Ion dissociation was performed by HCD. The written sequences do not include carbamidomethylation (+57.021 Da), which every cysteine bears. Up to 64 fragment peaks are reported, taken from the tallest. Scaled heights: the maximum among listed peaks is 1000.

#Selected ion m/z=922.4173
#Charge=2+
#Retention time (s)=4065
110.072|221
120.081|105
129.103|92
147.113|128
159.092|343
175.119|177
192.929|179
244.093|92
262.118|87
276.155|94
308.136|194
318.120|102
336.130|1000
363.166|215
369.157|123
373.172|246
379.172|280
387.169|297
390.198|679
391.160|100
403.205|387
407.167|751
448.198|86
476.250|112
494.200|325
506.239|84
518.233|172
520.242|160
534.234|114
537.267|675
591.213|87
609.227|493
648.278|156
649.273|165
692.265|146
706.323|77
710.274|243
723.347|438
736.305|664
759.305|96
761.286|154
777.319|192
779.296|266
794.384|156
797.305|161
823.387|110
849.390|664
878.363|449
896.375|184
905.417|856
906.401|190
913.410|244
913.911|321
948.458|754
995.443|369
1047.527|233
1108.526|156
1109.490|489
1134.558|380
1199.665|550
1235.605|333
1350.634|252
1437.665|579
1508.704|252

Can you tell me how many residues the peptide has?
It has 17 residues.

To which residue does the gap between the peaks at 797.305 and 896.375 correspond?
The difference is 99.070, which corresponds to valine (V), residue mass 99.068.

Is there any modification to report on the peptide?
Yes. Modification entry: cyclisation to pyroglutamate on the N-terminus.

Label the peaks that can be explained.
{"336.130": "b3", "948.458": "y8", "407.167": "b4", "736.305": "y6", "849.390": "y7", "1437.665": "y13", "609.227": "b6", "878.363": "b9-18", "403.205": "y3", "1134.558": "y10", "995.443": "b10", "1235.605": "y11", "494.200": "b5", "913.911": "precursor-17^2", "379.172": "a4", "779.296": "b8-18", "1508.704": "y14", "1350.634": "y12", "913.410": "precursor-18^2", "710.274": "b7", "1047.527": "y9", "110.072": "imm H", "308.136": "a3", "896.375": "b9", "175.119": "y1", "518.233": "y4", "649.273": "y5", "797.305": "b8", "1108.526": "b11", "692.265": "b7-18", "823.387": "y15^2", "318.120": "b3-18", "591.213": "b6-18"}

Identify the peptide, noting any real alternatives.
(-17.03)-QSHASDTSVVLSMDNNR [99%]